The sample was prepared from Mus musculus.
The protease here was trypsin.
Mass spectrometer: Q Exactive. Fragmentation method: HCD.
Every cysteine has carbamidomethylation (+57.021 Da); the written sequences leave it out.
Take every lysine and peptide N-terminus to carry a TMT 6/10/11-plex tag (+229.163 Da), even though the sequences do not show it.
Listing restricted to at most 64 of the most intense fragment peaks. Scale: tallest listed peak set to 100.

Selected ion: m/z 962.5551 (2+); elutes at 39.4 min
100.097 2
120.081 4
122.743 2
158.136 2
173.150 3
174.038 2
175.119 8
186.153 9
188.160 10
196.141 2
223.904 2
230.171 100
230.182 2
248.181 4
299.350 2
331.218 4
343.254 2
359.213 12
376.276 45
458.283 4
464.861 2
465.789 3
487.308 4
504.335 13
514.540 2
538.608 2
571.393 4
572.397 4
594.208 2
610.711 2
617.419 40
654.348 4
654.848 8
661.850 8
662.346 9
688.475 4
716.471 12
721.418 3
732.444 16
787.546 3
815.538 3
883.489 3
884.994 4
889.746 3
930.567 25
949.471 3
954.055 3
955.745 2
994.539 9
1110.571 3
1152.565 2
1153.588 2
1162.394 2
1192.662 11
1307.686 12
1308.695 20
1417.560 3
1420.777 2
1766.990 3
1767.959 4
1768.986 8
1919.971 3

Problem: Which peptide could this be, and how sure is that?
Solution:
* EKVDFDDIQK (confident)

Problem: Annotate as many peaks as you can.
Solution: 376.276 = y1 +K; 504.335 = y2 +Q; 617.419 = y3 +I; 732.444 = y4 +D; 994.539 = y6 +FD; 359.213 = b1 +E; 716.471 = b2 +K; 815.538 = b3 +V; 930.567 = b4 +D; 1192.662 = b6 +FD; 1307.686 = b7 +D; 654.348 = b7²⁺; 1420.777 = b8 +I; 487.308 = y2-NH3; 331.218 = a1; 688.475 = a2; 787.546 = a3; 120.081 = F immonium; 230.171 = tag ion

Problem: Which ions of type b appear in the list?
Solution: b1, b2, b3, b4, b6, b7 and b8.

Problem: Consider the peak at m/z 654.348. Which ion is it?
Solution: mz=654.348; ion=b7²⁺; description=the first 7 residues (EKVDFDD), charge 2+

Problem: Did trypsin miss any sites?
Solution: It contains 1, located after K2.